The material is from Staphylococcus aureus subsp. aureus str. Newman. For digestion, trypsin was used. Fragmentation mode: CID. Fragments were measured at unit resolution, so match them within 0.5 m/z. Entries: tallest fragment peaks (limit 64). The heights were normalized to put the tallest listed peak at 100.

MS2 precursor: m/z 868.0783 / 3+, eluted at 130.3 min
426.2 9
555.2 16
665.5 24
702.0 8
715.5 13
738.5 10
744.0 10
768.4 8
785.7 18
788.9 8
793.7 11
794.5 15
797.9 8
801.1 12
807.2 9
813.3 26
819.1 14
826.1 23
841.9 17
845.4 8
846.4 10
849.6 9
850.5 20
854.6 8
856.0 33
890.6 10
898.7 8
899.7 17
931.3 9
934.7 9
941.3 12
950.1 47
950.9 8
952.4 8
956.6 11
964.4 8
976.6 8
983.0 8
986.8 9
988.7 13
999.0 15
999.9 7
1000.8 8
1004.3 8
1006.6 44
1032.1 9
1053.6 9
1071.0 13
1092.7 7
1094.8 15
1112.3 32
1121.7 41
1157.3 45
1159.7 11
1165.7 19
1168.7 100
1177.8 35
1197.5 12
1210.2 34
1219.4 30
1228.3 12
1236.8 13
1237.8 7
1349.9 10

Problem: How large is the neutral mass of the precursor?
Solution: Neutral mass: 2601.213 Da; formula: (m/z − 1.00728) × 3.

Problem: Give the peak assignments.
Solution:
1168.7 → b20-H2O(2+)
950.1 → y16(2+)
1157.3 → y20(2+)
1006.6 → y17(2+)
1121.7 → y19(2+)
1177.8 → b20(2+)
1112.3 → b19-H2O(2+)
1219.4 → b21-H2O(2+)
785.7 → y13(2+) or b20(3+)
899.7 → y15(2+)
1071.0 → y18(2+)
715.5 → y6
1197.5 → y10
1228.3 → b21(2+) or y21-H2O(2+)
956.6 → y8

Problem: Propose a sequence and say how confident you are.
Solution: EC(+57.02)ATEITEVEDKLQQIHSEITE - 99%

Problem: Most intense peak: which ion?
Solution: m/z 1168.7, ion b20-H2O(2+), the first 20 residues (ECATEITEVEDKLQQIHSEI), charge 2+ after loss of water.